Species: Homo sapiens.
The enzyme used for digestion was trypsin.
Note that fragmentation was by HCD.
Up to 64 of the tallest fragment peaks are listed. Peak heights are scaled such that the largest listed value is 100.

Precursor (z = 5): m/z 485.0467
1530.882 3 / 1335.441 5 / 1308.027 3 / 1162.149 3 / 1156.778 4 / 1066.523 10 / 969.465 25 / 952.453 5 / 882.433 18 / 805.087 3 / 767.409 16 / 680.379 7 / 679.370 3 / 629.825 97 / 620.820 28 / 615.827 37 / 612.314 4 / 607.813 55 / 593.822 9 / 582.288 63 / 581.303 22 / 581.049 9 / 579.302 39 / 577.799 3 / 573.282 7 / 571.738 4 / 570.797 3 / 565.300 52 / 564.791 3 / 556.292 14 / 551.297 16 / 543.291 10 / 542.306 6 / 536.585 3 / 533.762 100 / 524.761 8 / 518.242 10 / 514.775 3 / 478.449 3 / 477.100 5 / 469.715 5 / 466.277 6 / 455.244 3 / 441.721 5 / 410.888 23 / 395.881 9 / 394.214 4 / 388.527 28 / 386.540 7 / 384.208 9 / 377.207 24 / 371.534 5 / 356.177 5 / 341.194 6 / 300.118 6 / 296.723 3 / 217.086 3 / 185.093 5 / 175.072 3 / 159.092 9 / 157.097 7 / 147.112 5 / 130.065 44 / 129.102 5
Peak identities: {"y1-H2O": 129.102, "y1": 147.112, "internal-PS-CO": 157.097, "immonium W": 159.092, "internal-PS": 185.093, "internal-PSD": 300.118, "y9 3+": 356.177, "b3-H2O": 377.207, "y6 2+": 384.208, "b9 3+": 386.540, "y10 3+": 388.527, "y7 2+": 441.721, "y3": 466.277, "y9-H2O 2+": 524.761, "y9 2+": 533.762, "b9-NH3 2+": 570.797, "y10-H2O 2+": 573.282, "b9 2+": 579.302, "y4": 581.303, "y10 2+": 582.288, "b10-H2O 2+": 620.820, "b10 2+": 629.825, "y5": 680.379, "y6": 767.409, "y7": 882.433, "y8": 969.465, "y9": 1066.523}
Possible sequences:
#1 THRSFRVSWTPPSDSVDRYK | 99%
Calculated mass: 2420.1985 Da
Mass error: -0.6 ppm
Share of listed intensity explained: 59%
Bond coverage: 10 of 19
Taxon: Homo sapiens
Measured neutral mass: 2420.197 Da